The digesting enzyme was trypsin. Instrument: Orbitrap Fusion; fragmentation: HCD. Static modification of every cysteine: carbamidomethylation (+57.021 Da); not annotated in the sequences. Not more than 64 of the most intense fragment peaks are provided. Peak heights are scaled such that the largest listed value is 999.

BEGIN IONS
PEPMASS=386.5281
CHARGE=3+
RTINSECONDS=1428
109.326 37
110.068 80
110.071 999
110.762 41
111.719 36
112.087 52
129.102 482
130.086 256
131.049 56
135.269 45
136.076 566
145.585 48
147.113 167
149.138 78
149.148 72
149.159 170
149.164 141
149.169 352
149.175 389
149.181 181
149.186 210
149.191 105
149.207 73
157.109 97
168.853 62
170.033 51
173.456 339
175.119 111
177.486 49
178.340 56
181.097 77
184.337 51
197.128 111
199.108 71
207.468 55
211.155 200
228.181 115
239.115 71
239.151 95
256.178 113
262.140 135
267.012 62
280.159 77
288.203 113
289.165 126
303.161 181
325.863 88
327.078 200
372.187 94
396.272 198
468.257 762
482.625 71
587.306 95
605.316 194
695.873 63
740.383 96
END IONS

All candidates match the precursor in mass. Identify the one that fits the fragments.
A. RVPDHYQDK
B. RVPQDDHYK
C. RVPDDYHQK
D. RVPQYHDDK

Candidate A, RVPDHYQDK.

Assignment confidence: very strong, 99%
Peaks accounted for:
147.113	y1+ +K
262.140	y2+ +D
256.178	b2+ +RV
468.257	b4+ +PD
605.316	b5+ +H
303.161	b5++
129.102	y1-H2O+
130.086	y1-NH3+
372.187	y3-H2O+
239.151	b2-NH3+
587.306	b5-H2O+
228.181	a2+
197.128	internal VP
110.071	immonium H
112.087	immonium R-NH3
136.076	immonium Y